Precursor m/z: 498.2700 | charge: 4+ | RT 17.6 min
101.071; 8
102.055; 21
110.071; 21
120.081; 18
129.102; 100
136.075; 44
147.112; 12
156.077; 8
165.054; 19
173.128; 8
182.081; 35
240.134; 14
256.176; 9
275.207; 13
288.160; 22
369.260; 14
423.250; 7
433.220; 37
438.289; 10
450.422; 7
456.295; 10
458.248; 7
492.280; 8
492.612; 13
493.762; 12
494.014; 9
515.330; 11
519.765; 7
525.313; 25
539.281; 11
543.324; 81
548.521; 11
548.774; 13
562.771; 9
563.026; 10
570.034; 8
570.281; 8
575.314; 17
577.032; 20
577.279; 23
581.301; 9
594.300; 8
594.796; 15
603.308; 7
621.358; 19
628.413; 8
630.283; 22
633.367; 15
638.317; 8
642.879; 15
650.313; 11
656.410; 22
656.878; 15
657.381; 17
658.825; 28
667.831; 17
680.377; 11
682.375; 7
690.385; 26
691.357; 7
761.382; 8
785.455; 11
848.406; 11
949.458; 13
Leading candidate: RVISSIEQKTSADGNEKK (prob. 0.99)
Molecular formula: C82H144N26O31; Calculated mass: 1989.0491 Da; Intensity explained: 51%; Backbone bonds with an ion: 13 of 17; Source protein: 14-3-3 protein gamma (YWHAG, P61981); Order not shown by the fragments: R1-V2, A12-D13, G14-E16
What each peak is: y1-H2O = 129.102; b5 = 543.324; y12-H2O^2 = 658.825; b5-H2O = 525.313; y5^2 = 288.160; b6 = 656.410; immonium E = 102.055; b2-NH3^2 = 120.081; y5 = 575.314; y12^2 = 667.831; y11-NH3^2 = 594.796; b3 = 369.260; y2 = 275.207; y9 = 949.458; precursor-H2O^4 = 493.762; y1 = 147.112; b7 = 785.455; y8 = 848.406; a5 = 515.330; y10^2 = 539.281; b4 = 456.295; b4-H2O = 438.289; b2 = 256.176; precursor-NH3^4 = 494.014; y11-H2O^2 = 594.300; y7 = 761.382; a6 = 628.413; immonium Q = 101.071; y11^2 = 603.308

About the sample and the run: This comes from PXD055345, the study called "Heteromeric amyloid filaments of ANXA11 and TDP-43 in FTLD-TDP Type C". Material from Homo sapiens was analysed. The sample: material: prefrontal cortex, sarkosyl-insoluble filament extract; clinical group: FTLD-TDP type C; extract: sarkosyl-insoluble, chymotrypsin digest; fraction: 2. Cleaved with chymotrypsin. Recorded with HCD fragmentation (instrument: Q Exactive Plus).